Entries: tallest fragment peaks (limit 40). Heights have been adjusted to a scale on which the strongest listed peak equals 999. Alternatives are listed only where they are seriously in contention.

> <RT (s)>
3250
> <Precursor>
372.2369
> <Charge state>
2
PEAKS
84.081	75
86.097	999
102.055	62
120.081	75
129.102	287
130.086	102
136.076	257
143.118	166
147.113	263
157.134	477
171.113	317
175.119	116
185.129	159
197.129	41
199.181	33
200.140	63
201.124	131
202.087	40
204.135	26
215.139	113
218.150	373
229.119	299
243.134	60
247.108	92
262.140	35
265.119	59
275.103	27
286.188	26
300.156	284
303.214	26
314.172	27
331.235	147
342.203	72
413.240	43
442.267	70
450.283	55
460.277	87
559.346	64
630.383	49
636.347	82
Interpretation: LAVEIAK
Conf.: 0.50
Also possible: IAVEIAK (prob. 0.50)
These differ only by I and L, which have the same mass.
Neutral mass: 742.459 Da
Annotation, assuming the first:
m/z 84.08: imm. K-NH3
m/z 86.10: imm. L/I
m/z 102.06: imm. E
m/z 129.10: y1-H2O
m/z 130.09: y1-NH3
m/z 143.12: internal-AV-CO
m/z 147.11: y1
m/z 157.13: a2
m/z 171.11: internal-AV
m/z 185.13: b2
m/z 200.14: y2-H2O
m/z 201.12: y2-NH3
m/z 215.14: internal-EI-CO
m/z 218.15: y2
m/z 229.12: internal-VE
m/z 243.13: internal-EI
m/z 300.16: internal-AVE
m/z 314.17: internal-EIA
m/z 331.24: y3
m/z 342.20: internal-VEI
m/z 413.24: b4
m/z 442.27: y4-H2O
m/z 460.28: y4
m/z 559.35: y5
m/z 630.38: y6

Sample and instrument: The sample material stems from Fusobacterium nucleatum subsp. nucleatum ATCC 23726. Sample details: strain: ATCC 23726; material: cells; genome: NZ_CP028109.1. The protease used was trypsin. Instrument: Orbitrap Fusion; fragmentation: HCD.